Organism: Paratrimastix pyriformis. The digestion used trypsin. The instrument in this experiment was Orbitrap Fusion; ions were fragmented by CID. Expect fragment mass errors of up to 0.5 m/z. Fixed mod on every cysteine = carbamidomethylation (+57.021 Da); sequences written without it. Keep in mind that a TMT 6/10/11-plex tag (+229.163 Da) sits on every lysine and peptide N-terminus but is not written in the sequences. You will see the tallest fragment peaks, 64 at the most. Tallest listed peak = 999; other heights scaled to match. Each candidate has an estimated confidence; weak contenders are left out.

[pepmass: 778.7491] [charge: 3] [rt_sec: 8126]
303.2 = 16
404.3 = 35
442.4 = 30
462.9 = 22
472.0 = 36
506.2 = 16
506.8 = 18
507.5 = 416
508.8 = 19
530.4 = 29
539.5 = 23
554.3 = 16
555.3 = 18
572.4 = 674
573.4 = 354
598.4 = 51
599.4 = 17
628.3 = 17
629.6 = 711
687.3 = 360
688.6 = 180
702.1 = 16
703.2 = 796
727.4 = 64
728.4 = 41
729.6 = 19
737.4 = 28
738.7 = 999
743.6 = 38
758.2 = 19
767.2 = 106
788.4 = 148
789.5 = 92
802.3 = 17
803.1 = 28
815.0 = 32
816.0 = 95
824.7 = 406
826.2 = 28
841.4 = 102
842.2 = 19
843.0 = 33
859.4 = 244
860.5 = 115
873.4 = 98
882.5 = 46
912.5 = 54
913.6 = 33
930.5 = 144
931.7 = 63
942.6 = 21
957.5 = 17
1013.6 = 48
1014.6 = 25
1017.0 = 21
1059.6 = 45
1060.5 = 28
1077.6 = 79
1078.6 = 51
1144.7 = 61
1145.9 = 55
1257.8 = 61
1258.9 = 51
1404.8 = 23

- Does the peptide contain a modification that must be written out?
  Nope.

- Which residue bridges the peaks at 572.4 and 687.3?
  For a gap of 114.9, the match is aspartate (D), with residue mass 115.0.

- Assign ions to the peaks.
  y(2) at 303.2 | y(3) at 404.3 | y(5) at 572.4 | y(6) at 687.3 | y(7) at 788.4 | y(8) at 859.4 | y(9) at 930.5 | y(10) at 1077.6 | y(10)++ at 539.5 | b(2) at 442.4 | b(4) at 598.4 | b(5) at 727.4 | b(7) at 942.6 | b(8) at 1013.6 | b(8)++ at 507.5 | b(9) at 1144.7 | b(10) at 1257.8 | b(10)++ at 629.6 | b(11) at 1404.8 | b(11)++ at 703.2 | b(12)++ at 738.7 | b(14)++ at 824.7 | y(8)-H2O at 841.4 | y(9)-H2O at 912.5 | y(10)-H2O at 1059.6 | y(10)-H2O++ at 530.4 | b(15)-H2O++ or b(15)-NH3++ at 873.4 | b(4) isotope at 599.4 | y(7) isotope at 789.5 | y(8)-H2O isotope at 842.2 | y(8) isotope at 860.5 | y(9) isotope at 931.7 | b(8) isotope at 1014.6 | y(10) isotope at 1078.6 | b(10) isotope at 1258.9

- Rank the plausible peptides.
  #1 LVGVESQAMLFAATDPATQR (very high)

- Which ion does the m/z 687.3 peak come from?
  The peak at m/z 687.3 comes from y(6), that is, the last 6 residues (DPATQR), charge 1+.

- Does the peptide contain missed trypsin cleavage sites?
  Zero missed sites.